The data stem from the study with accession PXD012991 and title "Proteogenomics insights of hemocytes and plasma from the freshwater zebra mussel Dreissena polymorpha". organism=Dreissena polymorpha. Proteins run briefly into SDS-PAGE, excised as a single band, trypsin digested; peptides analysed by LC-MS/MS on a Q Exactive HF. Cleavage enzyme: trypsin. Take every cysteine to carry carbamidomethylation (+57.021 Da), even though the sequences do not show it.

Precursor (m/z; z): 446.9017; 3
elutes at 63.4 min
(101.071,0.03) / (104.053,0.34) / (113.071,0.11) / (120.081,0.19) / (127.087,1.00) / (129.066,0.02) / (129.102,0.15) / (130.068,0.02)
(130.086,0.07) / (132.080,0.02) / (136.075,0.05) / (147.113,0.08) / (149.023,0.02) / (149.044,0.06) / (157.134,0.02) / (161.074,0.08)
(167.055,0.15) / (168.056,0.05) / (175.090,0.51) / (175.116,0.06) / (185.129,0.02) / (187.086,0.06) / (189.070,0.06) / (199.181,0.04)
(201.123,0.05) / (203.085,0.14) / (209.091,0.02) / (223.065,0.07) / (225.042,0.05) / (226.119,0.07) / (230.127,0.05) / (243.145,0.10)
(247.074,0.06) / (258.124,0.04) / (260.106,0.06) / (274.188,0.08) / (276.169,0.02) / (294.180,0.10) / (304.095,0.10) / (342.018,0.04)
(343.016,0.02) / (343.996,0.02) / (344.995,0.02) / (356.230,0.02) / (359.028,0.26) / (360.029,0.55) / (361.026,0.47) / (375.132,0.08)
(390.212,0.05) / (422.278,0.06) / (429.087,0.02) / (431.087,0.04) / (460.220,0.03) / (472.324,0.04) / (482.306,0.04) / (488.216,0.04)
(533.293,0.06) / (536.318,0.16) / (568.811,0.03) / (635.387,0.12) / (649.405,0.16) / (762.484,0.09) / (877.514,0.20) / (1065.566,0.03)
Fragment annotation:
147.113,y1
294.180,y2
422.278,y3
536.318,y4
649.405,y5
762.484,y6
877.514,y7
1065.566,y9
533.293,y9^2
568.811,y10^2
203.085,b2
129.102,y1-H2O
130.086,y1-NH3
276.169,y2-H2O
175.090,a2
260.106,int MAG
304.095,int GMD
356.230,int INK
375.132,int AGMD
390.212,int NKF
104.053,M immonium
120.081,F immonium
Proposed peptide: AMAGMDLINKFK
Confidence: 0.99
Runners-up: none
Mods: none
Chemical formula: C59H99N15O16S2
Theoretical neutral mass: 1337.6836 Da
Error: -0.2 ppm
Matched intensity: 39%
Bond coverage: 9 of 11
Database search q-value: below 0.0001
Taxon: Dreissena polymorpha
Stretches of unproven order: A1-M2, G4-M5